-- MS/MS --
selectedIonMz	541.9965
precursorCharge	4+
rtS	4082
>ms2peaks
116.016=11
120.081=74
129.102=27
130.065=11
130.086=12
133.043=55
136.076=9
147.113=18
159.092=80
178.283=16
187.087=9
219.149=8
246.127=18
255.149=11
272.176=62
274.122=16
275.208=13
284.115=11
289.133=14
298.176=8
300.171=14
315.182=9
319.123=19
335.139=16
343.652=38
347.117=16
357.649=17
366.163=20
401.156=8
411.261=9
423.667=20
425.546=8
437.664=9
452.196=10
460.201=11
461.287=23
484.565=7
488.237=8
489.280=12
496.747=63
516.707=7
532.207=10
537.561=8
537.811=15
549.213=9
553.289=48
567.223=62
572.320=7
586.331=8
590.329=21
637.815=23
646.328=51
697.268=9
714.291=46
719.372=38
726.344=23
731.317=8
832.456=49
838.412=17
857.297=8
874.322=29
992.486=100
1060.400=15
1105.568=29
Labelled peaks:
- 147.113: y1 +K
- 275.208: y2 +K
- 461.287: y3 +W
- 590.329: y4 +E
- 719.372: y5 +E
- 832.456: y6 +L
- 992.486: y7 +C(+57.02)
- 496.747: y7(2+)
- 1105.568: y8 +I
- 553.289: y8(2+)
- 646.328: y9(2+) +W
- 726.344: y10(2+) +C(+57.02)
- 484.565: y10(3+)
- 289.133: b2 +C(+57.02)K
- 452.196: b3 +Y
- 567.223: b4 +D
- 284.115: b4(2+)
- 714.291: b5 +F
- 357.649: b5(2+)
- 874.322: b6 +C(+57.02)
- 437.664: b6(2+)
- 1060.400: b7 +W
- 129.102: y1-H2O
- 130.086: y1-NH3
- 572.320: y4-H2O
- 488.237: y7-NH3(2+)
- 637.815: y9-NH3(2+)
- 549.213: b4-H2O
- 697.268: b5-NH3
- 857.297: b6-NH3
- 133.043: a1
- 246.127: int. IC(+57.02)-CO
- 272.176: int. WI-CO
- 274.122: int. IC(+57.02)
- 300.171: int. WI
- 315.182: int. WK
- 319.123: int. C(+57.02)W-CO
- 347.117: int. C(+57.02)W
- 460.201: int. C(+57.02)WI
- 532.207: int. C(+57.02)LEE
- 120.081: immonium F
- 136.076: immonium Y
- 159.092: immonium W
Candidates:
* C(+57.02)KYDFC(+57.02)WIC(+57.02)LEEWKK (confidence 99%)
Modified residues: carbamidomethylation on C1, carbamidomethylation on C6 and carbamidomethylation on C9; Elemental formula: C99H141N23O26S3; Share of listed intensity explained: 82%; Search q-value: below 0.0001; Residues the ladder does not order: C1-K2

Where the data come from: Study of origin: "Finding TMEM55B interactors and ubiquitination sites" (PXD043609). The sample originates from Homo sapiens. The study asks how the lysosomal protein TMEM55B coordinates cellular responses to oxidative stress. GFP-tagged TMEM55B (wild type or the PPXY-motif mutant P66A) was immunoprecipitated from U2OS cells treated with or without sodium arsenite, and the interactors and ubiquitination sites of TMEM55B were identified by mass spectrometry. Sample conditions: strain: U2OS; material: cells; genotype: overexpression of TMEM55B-GFP; extract: GFP immunoprecipitation, gel bands. The proteins had been digested by trypsin. Fragmentation by HCD; spectra measured on Orbitrap Fusion Lumos.